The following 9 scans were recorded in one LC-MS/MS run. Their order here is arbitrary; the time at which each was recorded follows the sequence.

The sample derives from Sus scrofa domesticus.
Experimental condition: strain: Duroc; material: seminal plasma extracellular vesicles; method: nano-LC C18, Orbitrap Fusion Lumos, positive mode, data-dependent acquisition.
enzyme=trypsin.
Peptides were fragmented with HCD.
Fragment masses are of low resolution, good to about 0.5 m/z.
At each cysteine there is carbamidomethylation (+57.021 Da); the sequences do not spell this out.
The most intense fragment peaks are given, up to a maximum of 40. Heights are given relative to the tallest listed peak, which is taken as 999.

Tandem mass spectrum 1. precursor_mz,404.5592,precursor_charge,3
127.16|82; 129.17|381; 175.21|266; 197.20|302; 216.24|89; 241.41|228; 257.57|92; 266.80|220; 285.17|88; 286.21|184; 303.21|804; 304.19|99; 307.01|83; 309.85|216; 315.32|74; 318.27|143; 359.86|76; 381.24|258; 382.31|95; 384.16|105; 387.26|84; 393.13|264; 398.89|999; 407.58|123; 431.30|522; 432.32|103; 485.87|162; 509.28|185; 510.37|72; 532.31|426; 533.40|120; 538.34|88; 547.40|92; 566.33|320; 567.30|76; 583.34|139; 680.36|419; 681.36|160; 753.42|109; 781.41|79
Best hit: [-17.0265]-QIRQGNTKQR - 0.99
Ion assignments: 175.21 is y1 | 197.20 is a2 | 216.24 is y3++ or y5+++ | 266.80 is y4++ | 285.17 is y2-H2O | 286.21 is y2-NH3 | 303.21 is y2 | 381.24 is b3 | 382.31 is b3 iso1 | 398.89 is parent-H2O+++ | 431.30 is y3 | 432.32 is y3 iso1 | 509.28 is b4 | 532.31 is y4 | 533.40 is y4 iso1 | 566.33 is b5 | 567.30 is b5 iso1 | 680.36 is b6 | 681.36 is b6 iso1 | 781.41 is b7
Eluted at 8.4 min

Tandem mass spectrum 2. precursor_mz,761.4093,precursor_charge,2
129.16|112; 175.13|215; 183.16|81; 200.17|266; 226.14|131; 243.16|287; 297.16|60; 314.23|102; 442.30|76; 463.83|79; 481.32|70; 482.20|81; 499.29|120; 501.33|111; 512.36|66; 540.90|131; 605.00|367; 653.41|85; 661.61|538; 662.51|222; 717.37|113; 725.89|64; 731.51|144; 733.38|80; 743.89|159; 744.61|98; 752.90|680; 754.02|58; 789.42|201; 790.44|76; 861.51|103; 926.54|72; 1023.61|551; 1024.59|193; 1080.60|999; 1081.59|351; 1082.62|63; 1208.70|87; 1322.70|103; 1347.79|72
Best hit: AQNKGPHKCGGVLR - 0.99
Ion assignments: 175.13 is y1 | 183.16 is b2-NH3 | 200.17 is b2 | 297.16 is b3-NH3 | 314.23 is b3 | 442.30 is b4 | 463.83 is y8++ | 481.32 is b5-H2O | 482.20 is b5-NH3 | 499.29 is b5 | 501.33 is y5 | 512.36 is y9++ | 540.90 is y10++ | 605.00 is y11++ | 661.61 is y12++ or y6 | 725.89 is y13++ | 733.38 is b7 | 789.42 is y7 | 790.44 is y7 iso1 | 861.51 is b8 | 926.54 is y8 | 1023.61 is y9 | 1024.59 is y9 iso1 | 1080.60 is y10 | 1081.59 is y10 iso1 | 1208.70 is y11 | 1322.70 is y12 | 1347.79 is b13
Eluted at 7.2 min

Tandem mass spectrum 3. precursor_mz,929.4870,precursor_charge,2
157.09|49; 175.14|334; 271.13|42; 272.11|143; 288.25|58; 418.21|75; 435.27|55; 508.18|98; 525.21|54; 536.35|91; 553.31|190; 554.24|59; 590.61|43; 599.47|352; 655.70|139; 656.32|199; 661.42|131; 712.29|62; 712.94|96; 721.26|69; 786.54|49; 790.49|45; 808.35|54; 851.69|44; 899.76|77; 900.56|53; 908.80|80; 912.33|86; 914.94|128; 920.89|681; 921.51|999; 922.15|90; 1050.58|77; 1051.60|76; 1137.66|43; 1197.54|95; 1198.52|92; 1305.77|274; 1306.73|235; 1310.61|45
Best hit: RDSGHPASPYEIIFLR - 0.99
Ion assignments: 157.09 is y1-H2O | 175.14 is y1 | 271.13 is y2-NH3 | 272.11 is b2 | 288.25 is y2 | 418.21 is y3-NH3 | 435.27 is y3 | 525.21 is a5 | 536.35 is b5-NH3 | 553.31 is b5 | 554.24 is b5 iso1 | 599.47 is b11++ | 661.42 is y5 | 721.26 is b7 | 790.49 is y6 | 808.35 is b8 | 851.69 is y15++ | 920.89 is parent-H2O++ | 1050.58 is y8 | 1137.66 is y9 | 1197.54 is b11 | 1305.77 is y11 | 1306.73 is y11 iso1 | 1310.61 is b12
Eluted at 59.8 min

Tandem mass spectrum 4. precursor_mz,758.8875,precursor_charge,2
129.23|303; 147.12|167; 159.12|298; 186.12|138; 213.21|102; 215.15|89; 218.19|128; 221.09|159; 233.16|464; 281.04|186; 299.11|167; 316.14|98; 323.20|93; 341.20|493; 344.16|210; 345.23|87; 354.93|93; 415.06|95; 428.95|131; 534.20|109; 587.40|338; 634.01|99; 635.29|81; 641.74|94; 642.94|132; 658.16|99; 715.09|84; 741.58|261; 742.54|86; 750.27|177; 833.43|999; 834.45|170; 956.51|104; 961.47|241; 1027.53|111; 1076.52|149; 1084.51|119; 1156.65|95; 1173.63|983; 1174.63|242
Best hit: ASGQPDKPTTTSQAK - 0.99
Ion assignments: 129.23 is y1-H2O | 147.12 is y1 | 159.12 is b2 | 218.19 is y2 | 316.14 is a4 | 344.16 is b4 | 534.20 is y5 | 587.40 is y11++ | 635.29 is y6 | 833.43 is y8 | 834.45 is y8 iso1 | 961.47 is y9 | 1076.52 is y10 | 1084.51 is b11 | 1156.65 is y11-NH3 | 1173.63 is y11 | 1174.63 is y11 iso1
Eluted at 7.9 min

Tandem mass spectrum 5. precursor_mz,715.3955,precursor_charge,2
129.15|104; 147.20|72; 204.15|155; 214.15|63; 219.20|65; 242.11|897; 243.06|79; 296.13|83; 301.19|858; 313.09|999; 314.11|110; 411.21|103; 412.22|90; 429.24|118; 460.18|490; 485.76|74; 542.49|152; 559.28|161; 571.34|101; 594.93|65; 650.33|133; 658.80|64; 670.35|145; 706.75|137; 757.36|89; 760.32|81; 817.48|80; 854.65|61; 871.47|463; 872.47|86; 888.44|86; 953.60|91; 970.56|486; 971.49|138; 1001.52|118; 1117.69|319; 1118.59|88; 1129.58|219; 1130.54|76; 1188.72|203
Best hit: [+42.0106]-AQAFVNSKIQPGK - 0.99
Ion assignments: 129.15 is y1-H2O | 147.20 is y1 | 204.15 is y2 | 214.15 is a2 | 242.11 is b2 | 296.13 is b3-NH3 | 301.19 is y3 | 313.09 is b3 | 411.21 is y4-H2O | 429.24 is y4 | 460.18 is b4 | 485.76 is y9++ | 559.28 is b5 | 594.93 is y11++ | 658.80 is y12++ | 670.35 is y6 | 757.36 is y7 | 760.32 is b7 | 854.65 is y8-NH3 | 871.47 is y8 | 872.47 is y8 iso1 | 888.44 is b8 | 953.60 is y9-NH3 | 970.56 is y9 | 971.49 is y9 iso1 | 1001.52 is b9 | 1117.69 is y10 | 1118.59 is y10 iso1 | 1129.58 is b10 | 1130.54 is b10 iso1 | 1188.72 is y11
Eluted at 41.1 min

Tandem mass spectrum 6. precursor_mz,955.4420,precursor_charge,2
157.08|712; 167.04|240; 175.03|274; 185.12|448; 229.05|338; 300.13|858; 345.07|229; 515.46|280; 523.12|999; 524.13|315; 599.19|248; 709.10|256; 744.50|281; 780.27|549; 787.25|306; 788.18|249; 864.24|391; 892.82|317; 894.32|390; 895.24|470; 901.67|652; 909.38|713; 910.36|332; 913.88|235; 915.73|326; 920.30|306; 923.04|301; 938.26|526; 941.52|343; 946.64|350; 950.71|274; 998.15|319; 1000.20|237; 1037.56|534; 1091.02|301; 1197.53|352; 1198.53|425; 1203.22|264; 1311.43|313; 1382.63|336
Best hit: ALDLDANCKEAADGYQR - 0.99
Ion assignments: 157.08 is a2 or y1-H2O | 167.04 is b2-H2O | 175.03 is y1 | 185.12 is b2 | 300.13 is b3 | 523.12 is y4 | 524.13 is y4 iso1 | 599.19 is b6 | 780.27 is y7 | 909.38 is y8 | 910.36 is y8 iso1 | 946.64 is parent-H2O++ | 1037.56 is y9 | 1197.53 is y10 | 1311.43 is y11 | 1382.63 is y12
Eluted at 27.4 min

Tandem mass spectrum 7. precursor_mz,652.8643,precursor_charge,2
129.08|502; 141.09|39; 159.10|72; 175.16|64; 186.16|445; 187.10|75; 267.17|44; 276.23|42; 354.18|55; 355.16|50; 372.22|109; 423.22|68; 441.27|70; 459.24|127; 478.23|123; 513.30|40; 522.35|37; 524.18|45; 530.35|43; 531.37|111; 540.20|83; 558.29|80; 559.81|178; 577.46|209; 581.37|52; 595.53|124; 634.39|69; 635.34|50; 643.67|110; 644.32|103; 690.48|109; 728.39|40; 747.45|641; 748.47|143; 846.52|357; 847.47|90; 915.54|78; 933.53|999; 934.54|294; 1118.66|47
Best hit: DAGKSVGIVTTTR - 0.99
Ion assignments: 159.10 is a2 | 175.16 is y1 | 187.10 is b2 | 276.23 is y2 | 354.18 is b4-H2O | 372.22 is b4 | 441.27 is b5-H2O | 459.24 is b5 | 478.23 is y4 | 522.35 is y10-H2O++ | 530.35 is a6 | 531.37 is y10++ | 540.20 is b6-H2O | 558.29 is b6 | 559.81 is y11++ | 577.46 is y5 | 595.53 is y12++ | 643.67 is parent-H2O++ | 690.48 is y6 | 728.39 is b8 | 747.45 is y7 | 748.47 is y7 iso1 | 846.52 is y8 | 847.47 is y8 iso1 | 915.54 is y9-H2O | 933.53 is y9 | 934.54 is y9 iso1 | 1118.66 is y11
Eluted at 17.4 min

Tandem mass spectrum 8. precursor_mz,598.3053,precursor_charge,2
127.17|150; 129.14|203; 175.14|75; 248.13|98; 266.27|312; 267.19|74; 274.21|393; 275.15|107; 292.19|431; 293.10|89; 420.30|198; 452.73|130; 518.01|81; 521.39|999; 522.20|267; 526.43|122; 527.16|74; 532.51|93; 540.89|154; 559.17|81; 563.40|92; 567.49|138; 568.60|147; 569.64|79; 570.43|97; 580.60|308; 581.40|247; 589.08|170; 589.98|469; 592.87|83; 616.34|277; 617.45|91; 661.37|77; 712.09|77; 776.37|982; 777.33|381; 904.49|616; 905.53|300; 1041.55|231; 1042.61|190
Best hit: GPHKCGGVLRD - 0.99
Ion assignments: 127.17 is a2 | 274.21 is b3-H2O | 292.19 is b3 | 420.30 is b4 | 452.73 is y8++ | 521.39 is y9++ | 616.34 is y6 | 617.45 is y6 iso1 | 776.37 is y7 | 777.33 is y7 iso1 | 904.49 is y8 | 905.53 is y8 iso1 | 1041.55 is y9 | 1042.61 is y9 iso1
Eluted at 8.9 min

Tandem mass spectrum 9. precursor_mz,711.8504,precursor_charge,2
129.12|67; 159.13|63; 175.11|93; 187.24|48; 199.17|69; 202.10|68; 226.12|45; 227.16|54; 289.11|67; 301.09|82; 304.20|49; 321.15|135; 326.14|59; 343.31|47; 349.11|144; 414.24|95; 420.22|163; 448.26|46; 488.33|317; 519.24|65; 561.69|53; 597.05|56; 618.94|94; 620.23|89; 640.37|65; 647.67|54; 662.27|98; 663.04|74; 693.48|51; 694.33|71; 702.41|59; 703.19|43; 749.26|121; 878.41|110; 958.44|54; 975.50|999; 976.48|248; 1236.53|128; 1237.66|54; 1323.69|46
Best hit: VSGGFPEETSKER - 0.99
Ion assignments: 159.13 is a2 | 175.11 is y1 | 187.24 is b2 | 226.12 is b3-H2O | 301.09 is b4 | 304.20 is y2 | 414.24 is y3-H2O | 420.22 is a5 | 448.26 is b5 | 488.33 is y8++ | 519.24 is y4 | 561.69 is y9++ | 618.94 is y11++ | 620.23 is y5 | 662.27 is y12++ | 749.26 is y6 | 878.41 is y7 | 958.44 is y8-NH3 | 975.50 is y8 | 976.48 is y8 iso1 | 1236.53 is y11 | 1237.66 is y11 iso1 | 1323.69 is y12
Eluted at 15.8 min